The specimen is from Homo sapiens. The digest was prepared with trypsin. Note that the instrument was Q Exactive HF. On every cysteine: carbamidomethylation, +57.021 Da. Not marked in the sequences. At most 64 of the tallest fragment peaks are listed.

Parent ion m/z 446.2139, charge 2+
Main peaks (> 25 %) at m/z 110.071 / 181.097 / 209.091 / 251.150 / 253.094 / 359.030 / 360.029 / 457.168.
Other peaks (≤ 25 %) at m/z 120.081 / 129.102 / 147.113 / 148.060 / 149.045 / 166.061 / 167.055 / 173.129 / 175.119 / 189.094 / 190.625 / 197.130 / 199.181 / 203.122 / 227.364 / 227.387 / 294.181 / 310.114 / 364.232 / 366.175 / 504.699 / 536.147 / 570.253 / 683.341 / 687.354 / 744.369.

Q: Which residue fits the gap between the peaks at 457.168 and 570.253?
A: The match is leucine or isoleucine (L/I): gap 113.085, residue mass 113.084.

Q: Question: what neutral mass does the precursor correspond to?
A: 890.413 Da, which is the difference m/z − 1.00728 multiplied by 2.

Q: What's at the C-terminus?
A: E, glutamate.

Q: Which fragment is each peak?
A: 148.060 is y1 +E, 457.168 is y4 +HDG, 570.253 is y5 +L, 683.341 is y6 +L, 209.091 is b2 +[Gln->pyro-Glu]-QP, 687.354 is b6, 744.369 is b7 +G, 181.097 is a2, 294.181 is a3, 251.150 is int LH, 253.094 is int HD, 310.114 is int HDG, 364.232 is int LLH, 366.175 is int LHD, 110.071 is Imm-H

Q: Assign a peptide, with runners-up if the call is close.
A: [Gln->pyro-Glu]-QPLLHDGE
Estimated confidence: secure, 99%
Runners-up: n/a

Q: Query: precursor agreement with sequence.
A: Using the theoretical m/z of 446.2140, one obtains an error of -0.2 ppm.